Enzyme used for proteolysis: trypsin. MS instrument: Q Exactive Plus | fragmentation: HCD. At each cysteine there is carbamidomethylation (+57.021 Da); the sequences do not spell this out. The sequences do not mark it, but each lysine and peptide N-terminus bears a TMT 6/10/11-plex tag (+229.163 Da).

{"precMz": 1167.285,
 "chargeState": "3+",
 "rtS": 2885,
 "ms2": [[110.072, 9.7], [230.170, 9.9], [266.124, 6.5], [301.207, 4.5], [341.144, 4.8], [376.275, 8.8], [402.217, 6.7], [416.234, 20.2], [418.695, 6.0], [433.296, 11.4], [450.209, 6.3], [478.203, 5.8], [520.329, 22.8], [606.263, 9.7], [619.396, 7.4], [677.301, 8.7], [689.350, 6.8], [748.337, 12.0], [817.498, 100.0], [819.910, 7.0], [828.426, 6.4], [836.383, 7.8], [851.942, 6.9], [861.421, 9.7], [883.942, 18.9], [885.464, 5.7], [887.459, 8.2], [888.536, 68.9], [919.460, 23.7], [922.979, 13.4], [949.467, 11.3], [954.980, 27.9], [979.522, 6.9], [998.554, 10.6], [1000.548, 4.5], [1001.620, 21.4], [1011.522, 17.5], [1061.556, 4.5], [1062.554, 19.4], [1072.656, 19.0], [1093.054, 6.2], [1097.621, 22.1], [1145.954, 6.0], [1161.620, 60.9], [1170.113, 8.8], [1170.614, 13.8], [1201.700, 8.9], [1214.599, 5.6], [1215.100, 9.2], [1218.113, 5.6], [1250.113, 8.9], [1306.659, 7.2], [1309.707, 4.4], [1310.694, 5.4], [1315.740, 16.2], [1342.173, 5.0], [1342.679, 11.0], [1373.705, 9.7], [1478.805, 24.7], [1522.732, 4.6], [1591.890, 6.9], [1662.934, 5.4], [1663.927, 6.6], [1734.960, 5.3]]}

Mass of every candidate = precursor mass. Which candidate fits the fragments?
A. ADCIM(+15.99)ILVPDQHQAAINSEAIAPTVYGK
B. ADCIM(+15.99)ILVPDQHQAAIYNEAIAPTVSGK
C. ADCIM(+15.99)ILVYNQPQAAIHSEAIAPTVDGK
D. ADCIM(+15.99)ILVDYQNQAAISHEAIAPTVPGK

B; ADCIM(+15.99)ILVPDQHQAAIYNEAIAPTVSGK. Series b and y, matched ions: 19 for A, 32 for B, 10 for C and 10 for D.

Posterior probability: 0.99
Fragment matches:
  376.275 y_1
  433.296 y_2
  520.329 y_3
  619.396 y_4
  817.498 y_6
  888.536 y_7
  1001.620 y_8
  1072.656 y_9
  1201.700 y_10
  1315.740 y_11
  1478.805 y_12
  1591.890 y_13
  1662.934 y_14
  1170.113 y_20^2
  301.207 b_1
  416.234 b_2
  689.350 b_4
  836.383 b_5
  949.467 b_6
  1062.554 b_7
  1161.620 b_8
  1373.705 b_10
  819.910 b_12^2
  883.942 b_13^2
  919.460 b_14^2
  954.980 b_15^2
  1011.522 b_16^2
  1093.054 b_17^2
  1214.599 b_19^2
  1250.113 b_20^2
  1306.659 b_21^2
  1342.173 b_22^2
  885.464 b_6-CH4SO
  998.554 b_7-CH4SO
  1097.621 b_8-CH4SO
  1309.707 b_10-CH4SO
  1145.954 precursor-CH4SO^3
  266.124 int(QH)
  341.144 int(PDQ)
  478.203 int(PDQH)
  606.263 int(PDQHQ)
  677.301 int(PDQHQA)
  110.072 imm H
  230.170 intact tag
  1170.614 y_20^2+i
  1215.100 b_19^2+i
  1342.679 b_22^2+i
  1663.927 y_14+i